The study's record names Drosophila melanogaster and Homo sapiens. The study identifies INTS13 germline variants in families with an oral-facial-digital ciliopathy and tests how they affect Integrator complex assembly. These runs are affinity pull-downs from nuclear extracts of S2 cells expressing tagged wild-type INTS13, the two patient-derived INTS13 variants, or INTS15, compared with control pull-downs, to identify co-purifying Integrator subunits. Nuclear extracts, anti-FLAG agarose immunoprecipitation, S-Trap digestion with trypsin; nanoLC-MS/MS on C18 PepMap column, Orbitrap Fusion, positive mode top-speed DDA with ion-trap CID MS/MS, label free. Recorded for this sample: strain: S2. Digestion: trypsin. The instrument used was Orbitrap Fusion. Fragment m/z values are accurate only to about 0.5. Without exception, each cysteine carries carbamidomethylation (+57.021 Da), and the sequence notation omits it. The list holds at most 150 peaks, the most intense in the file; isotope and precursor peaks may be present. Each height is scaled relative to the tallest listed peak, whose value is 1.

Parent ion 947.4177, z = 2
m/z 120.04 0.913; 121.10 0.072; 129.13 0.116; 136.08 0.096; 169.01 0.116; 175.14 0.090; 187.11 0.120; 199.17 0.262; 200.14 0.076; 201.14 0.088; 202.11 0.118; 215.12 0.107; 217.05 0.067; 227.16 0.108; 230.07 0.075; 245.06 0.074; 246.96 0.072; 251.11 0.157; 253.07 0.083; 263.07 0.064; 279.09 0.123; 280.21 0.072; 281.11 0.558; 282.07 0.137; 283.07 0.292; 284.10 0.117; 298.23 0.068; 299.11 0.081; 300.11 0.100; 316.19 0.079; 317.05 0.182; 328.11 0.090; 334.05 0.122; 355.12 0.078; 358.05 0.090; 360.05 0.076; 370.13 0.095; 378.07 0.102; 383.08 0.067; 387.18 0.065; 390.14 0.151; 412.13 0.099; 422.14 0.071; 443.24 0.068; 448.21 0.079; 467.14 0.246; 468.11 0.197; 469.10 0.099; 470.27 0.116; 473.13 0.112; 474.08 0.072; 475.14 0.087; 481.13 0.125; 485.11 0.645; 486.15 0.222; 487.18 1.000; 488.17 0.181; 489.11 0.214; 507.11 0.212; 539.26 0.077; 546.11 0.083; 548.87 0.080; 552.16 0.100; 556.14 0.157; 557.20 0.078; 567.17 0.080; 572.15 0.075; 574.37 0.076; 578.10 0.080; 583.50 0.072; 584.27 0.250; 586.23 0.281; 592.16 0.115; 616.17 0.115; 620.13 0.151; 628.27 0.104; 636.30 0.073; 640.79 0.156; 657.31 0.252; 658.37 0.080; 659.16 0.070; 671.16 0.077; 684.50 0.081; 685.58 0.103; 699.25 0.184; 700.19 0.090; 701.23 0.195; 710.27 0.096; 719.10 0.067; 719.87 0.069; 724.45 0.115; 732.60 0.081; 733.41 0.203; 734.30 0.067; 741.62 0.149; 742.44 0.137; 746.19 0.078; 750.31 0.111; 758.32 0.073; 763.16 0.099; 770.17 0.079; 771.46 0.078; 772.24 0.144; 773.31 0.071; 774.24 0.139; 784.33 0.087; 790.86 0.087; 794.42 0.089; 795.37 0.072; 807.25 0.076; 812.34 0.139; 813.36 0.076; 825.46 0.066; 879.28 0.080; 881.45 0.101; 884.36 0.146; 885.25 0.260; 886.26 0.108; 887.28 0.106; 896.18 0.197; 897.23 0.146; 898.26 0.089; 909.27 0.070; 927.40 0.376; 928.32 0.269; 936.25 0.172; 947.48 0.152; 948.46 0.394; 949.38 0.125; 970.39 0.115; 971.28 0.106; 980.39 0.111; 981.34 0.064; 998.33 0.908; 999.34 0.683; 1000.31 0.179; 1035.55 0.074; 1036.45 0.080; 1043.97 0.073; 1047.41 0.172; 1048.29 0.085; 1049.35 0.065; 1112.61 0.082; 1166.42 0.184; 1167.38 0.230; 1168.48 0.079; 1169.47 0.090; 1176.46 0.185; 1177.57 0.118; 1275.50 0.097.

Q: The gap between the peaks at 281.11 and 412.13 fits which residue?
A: Peak-to-peak difference 131.02; matches methionine (M), residue mass 131.04.

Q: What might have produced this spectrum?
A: LIGYHDLDAPANSDMFD
Estimated confidence: 0.99
Could also be: none found

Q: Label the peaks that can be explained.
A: 120.04 (imm. F) | 136.08 (imm. Y) | 199.17 (a2) | 227.16 (b2) | 263.07 (y2-H2O) | 281.11 (y2) | 412.13 (y3) | 584.27 (b5) | 699.25 (b6) | 700.19 (b6 iso1) | 724.45 (y13++) | 794.42 (b7-H2O) | 812.34 (b7) | 813.36 (b7 iso1) | 879.28 (y8-NH3) | 896.18 (y8) | 927.40 (b8) | 928.32 (b8 iso1) | 980.39 (b9-H2O) | 981.34 (b9-H2O iso1) | 998.33 (b9) | 999.34 (b9 iso1)

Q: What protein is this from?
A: Serrate RNA effector molecule homolog (Ars2, Q9V9K7, Drosophila melanogaster), residues 927 to 943.

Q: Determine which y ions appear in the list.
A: y2, y3, y8 and y13.